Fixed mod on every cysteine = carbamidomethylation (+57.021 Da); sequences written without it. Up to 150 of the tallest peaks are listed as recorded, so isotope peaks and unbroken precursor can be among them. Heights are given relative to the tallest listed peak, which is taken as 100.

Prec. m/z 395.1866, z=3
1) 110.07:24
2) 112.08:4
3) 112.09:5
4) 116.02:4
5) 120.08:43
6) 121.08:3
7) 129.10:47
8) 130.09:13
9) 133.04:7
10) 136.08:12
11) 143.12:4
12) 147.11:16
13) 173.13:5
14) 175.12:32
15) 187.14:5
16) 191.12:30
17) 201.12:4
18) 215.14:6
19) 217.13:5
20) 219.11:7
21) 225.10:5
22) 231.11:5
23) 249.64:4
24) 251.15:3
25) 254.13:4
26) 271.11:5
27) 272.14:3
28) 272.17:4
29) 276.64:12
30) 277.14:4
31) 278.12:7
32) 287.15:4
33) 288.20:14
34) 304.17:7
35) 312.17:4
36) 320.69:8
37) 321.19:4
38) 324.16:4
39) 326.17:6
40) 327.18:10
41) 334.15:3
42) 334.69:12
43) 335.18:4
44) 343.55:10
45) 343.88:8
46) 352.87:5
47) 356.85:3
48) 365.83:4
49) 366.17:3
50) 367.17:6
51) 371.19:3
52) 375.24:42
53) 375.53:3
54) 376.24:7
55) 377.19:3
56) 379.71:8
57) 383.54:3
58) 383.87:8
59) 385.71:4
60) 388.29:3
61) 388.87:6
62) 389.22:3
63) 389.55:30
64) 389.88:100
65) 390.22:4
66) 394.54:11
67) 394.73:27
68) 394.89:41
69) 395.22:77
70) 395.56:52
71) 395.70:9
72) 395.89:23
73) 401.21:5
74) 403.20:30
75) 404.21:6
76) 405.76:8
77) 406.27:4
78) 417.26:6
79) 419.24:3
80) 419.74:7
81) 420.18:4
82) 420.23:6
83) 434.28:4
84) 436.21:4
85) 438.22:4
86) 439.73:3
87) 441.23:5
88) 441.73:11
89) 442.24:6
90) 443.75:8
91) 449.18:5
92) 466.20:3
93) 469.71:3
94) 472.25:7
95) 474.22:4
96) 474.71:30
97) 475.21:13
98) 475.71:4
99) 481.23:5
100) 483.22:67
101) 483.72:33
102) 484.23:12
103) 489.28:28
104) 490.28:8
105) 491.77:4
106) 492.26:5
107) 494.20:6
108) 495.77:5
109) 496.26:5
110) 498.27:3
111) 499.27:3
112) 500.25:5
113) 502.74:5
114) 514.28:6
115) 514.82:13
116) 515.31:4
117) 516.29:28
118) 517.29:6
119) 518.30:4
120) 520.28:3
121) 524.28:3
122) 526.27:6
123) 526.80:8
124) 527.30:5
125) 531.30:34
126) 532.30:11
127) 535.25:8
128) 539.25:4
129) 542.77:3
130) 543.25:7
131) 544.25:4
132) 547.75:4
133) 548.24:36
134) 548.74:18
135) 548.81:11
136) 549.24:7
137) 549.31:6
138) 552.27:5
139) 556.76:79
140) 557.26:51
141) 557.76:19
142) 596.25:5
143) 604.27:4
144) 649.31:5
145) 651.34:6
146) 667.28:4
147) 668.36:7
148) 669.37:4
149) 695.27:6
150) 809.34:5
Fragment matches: 175.12 -> y1 +R, 288.20 -> y2 +L, 375.24 -> y3 +S, 489.28 -> y4 +N, 649.31 -> y5 +C, 809.34 -> y6 +C, 483.22 -> y7++ +R, 556.76 -> y8++ +F, 219.11 -> b2 +AF, 535.25 -> b4 +RC, 695.27 -> b5 +C, 472.25 -> y4-NH3, 474.22 -> y7-H2O++, 474.71 -> y7-NH3++, 547.75 -> y8-H2O++, 548.24 -> y8-NH3++, 191.12 -> a2, 667.28 -> a5, 112.09 -> immonium R-NH3, 120.08 -> immonium F, 133.04 -> immonium C(cam), 121.08 -> immonium F isotope, 376.24 -> y3 isotope, 475.21 -> y7-NH3++ isotope, 475.71 -> y7-NH3++ 2nd isotope, 483.72 -> y7++ isotope, 484.23 -> y7++ 2nd isotope, 490.28 -> y4 isotope, 548.74 -> y8-NH3++ isotope, 549.24 -> y8-NH3++ 2nd isotope, 557.26 -> y8++ isotope, 557.76 -> y8++ 2nd isotope
Shortlist:
1. AFRCCNSLR	secure
Theoretical neutral mass: 1182.5386 Da
Mass error: -0.6 ppm
Bond coverage: 8 of 8
Neutral mass: 1182.538 Da

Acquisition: The sample: run type: standard. Tandem mass spectra were obtained by HCD. Source: synthetic peptides.